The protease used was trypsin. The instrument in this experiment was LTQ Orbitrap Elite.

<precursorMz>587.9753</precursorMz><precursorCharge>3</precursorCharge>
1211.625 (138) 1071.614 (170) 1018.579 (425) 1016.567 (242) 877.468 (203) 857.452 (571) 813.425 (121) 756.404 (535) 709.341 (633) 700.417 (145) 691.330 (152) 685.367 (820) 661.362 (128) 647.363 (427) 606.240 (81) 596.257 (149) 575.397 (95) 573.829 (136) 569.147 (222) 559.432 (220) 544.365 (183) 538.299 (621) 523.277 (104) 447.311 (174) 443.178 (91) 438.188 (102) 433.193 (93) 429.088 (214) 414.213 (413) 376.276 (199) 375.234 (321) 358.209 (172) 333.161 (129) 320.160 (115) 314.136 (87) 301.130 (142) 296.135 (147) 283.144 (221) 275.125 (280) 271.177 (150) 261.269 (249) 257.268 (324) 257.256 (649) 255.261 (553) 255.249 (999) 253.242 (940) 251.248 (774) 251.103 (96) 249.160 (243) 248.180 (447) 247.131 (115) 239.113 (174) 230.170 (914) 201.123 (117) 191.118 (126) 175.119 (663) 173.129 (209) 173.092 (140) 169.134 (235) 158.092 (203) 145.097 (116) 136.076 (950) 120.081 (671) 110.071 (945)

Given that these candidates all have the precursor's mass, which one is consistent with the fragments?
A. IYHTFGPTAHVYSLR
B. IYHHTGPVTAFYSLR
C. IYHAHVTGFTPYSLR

Answer: B
Series b and y, matched ions: 4 for A, 8 for B and 4 for C.

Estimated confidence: almost certain, 99%
Matched peaks:
imm. H	110.07
imm. F	120.08
imm. Y	136.08
TA-CO internal	145.10
y1-NH3+	158.09
TA internal	173.09
VT-CO internal	173.13
y1+	175.12
VT internal	201.12
HT internal	239.11
HH-CO internal	247.13
a2+	249.16
YS internal	251.10
y2-NH3+	271.18
HH internal	275.13
HTG internal	296.14
YH internal	301.13
TAF internal	320.16
y3-NH3+	358.21
y3+	375.23
b3+	414.21
HHTG internal	433.19
YHH internal	438.19
y4+	538.30
y5+	685.37
b6-H2O+	691.33
b6+	709.34
y6+	756.40
y7+	857.45